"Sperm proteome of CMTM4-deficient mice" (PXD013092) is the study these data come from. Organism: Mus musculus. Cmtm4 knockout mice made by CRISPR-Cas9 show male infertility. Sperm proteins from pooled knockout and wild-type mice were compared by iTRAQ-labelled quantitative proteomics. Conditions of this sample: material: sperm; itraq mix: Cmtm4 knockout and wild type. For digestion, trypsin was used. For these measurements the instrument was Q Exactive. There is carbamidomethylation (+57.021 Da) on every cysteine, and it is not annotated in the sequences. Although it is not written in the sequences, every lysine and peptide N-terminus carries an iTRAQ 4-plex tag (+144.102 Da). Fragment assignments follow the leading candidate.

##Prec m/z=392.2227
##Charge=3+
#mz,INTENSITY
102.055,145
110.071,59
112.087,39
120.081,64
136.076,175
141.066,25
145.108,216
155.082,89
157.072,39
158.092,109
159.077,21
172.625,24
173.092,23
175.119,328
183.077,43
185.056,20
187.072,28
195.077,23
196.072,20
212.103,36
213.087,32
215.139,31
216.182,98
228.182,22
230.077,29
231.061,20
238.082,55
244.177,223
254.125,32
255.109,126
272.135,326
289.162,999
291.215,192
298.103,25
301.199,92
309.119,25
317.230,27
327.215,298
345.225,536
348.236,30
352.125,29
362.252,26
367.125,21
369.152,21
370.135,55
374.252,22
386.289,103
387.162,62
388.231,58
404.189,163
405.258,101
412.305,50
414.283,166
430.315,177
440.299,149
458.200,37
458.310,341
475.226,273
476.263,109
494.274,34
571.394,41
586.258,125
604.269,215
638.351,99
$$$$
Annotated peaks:
175.12 → y1
289.16 → y2
404.19 → y3
475.23 → y4
604.27 → y5
244.18 → b1
345.23 → b2
458.31 → b3
571.39 → b4
158.09 → y1-NH3
272.14 → y2-NH3
387.16 → y3-NH3
458.20 → y4-NH3
586.26 → y5-H2O
327.22 → b2-H2O
440.30 → b3-H2O
216.18 → a1
317.23 → a2
430.32 → a3
159.08 → internal AD-CO
187.07 → internal AD
215.14 → internal TI
230.08 → internal DN
102.06 → imm(E)
112.09 → imm(R-NH3)
145.11 → whole tag
Matches:
  VTILEADNR, probability 0.99
Explained intensity: 70%
Backbone bonds with an ion: 8 of 8
From protein: L-amino-acid oxidase (Il4i1, O09046)
Residues: 84-92
Neutral mass: 1173.646 Da
Residues whose order the peaks leave open: none